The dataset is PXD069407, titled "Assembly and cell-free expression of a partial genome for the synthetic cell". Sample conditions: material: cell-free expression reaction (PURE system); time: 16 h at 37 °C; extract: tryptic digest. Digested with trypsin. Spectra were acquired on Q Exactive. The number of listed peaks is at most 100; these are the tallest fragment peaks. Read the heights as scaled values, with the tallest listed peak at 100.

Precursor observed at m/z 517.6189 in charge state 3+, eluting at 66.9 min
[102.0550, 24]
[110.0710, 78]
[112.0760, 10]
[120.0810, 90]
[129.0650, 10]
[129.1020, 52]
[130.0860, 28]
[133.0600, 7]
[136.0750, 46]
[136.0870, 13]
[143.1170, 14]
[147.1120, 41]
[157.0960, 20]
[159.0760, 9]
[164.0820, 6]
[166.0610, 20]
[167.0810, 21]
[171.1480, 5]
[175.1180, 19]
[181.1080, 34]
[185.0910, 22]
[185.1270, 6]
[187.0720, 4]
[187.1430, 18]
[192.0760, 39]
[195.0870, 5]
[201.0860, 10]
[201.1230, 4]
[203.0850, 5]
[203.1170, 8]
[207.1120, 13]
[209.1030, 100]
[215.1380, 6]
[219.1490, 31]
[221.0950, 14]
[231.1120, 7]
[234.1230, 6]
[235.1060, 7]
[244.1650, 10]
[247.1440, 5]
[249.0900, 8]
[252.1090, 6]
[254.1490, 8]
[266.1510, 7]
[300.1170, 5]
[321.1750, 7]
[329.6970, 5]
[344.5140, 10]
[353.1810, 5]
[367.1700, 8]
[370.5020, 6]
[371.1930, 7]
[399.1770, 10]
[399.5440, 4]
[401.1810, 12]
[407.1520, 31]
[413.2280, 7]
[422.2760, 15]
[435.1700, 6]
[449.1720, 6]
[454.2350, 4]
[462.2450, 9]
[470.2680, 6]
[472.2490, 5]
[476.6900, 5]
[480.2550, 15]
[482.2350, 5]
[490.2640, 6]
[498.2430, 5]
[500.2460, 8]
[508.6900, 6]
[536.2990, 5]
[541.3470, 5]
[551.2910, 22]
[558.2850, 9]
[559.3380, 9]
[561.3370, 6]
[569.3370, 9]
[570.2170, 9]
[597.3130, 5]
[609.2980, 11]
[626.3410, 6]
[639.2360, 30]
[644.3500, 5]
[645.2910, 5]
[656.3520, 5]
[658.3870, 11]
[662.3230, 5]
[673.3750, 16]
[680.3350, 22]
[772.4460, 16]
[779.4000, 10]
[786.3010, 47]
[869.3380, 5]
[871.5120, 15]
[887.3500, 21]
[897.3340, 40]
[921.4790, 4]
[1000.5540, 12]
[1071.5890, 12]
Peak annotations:
147.1120,y1
422.2760,y3
559.3380,y4
673.3750,y5
772.4460,y6
871.5120,y7
1000.5540,y8
1071.5890,y9
536.2990,y9++
209.1030,b2
367.1700,b4
480.2550,b5
551.2910,b6
680.3350,b7
779.4000,b8
129.1020,y1-H2O
130.0860,y1-NH3
656.3520,y5-NH3
462.2450,b5-H2O
662.3230,b7-H2O
181.1080,a2
399.1770,int(NHF)
413.2280,int(HFK)
498.2430,int(VNHF)
102.0550,Imm-E
110.0710,Imm-H
120.0810,Imm-F
Sequence: AHGTIAEVVNHFKK
Conf.: 99%
Chemical formula: C70H111N21O19 | Theoretical neutral mass: 1549.8365 Da | Intensity explained: 45% | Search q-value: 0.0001 | Order not shown by the fragments: A1-H2, G3-T4, F12-K13